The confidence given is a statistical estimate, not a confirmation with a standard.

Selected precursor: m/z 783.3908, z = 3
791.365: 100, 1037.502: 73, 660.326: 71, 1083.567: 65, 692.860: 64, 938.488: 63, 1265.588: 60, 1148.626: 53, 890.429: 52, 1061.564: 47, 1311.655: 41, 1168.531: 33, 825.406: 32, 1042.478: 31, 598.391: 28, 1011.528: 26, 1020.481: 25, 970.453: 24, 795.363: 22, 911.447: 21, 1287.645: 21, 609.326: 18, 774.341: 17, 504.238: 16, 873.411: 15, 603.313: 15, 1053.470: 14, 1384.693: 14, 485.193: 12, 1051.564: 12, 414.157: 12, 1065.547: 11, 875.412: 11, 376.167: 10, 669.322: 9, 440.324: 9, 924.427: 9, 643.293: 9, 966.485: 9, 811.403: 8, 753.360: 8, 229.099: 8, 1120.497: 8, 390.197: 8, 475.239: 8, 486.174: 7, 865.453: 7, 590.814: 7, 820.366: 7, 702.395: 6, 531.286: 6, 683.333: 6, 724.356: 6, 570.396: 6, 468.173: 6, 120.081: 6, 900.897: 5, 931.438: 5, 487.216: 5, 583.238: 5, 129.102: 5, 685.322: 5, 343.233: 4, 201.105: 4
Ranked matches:
  KVVISAPSN[Deamidated]DAPMFVMGVNNEK: 0.70
  something unlisted: 0.30
Observed mass: 2347.151 Da
Marked peaks: 120.081: imm(F), 129.102: y1-H2O, 201.105: int(PM-CO), 229.099: int(PM), 376.167: int(PMF), 390.197: y3, 440.324: b4, 487.216: y4-NH3, 504.238: y4, 570.396: a6, 590.814: b12(2+), 598.391: b6, 603.313: y5, 643.293: y6-NH3, 660.326: y6, 774.341: y7-NH3, 791.365: y7, 873.411: y8-NH3, 890.429: y8, 1020.481: y9-NH3, 1037.502: y9, 1065.547: b11-H2O, 1083.567: b11, 1168.531: y10, 1265.588: y11, 1311.655: b13

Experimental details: The sample originates from Polytomella sp. SAG 198.80. Sample conditions: strain: SAG 198.80; material: cells; medium: HBP medium with butyrate (1 gC/L); time: exponential growth phase. The sample was digested using trypsin. Instrument = Q Exactive HF.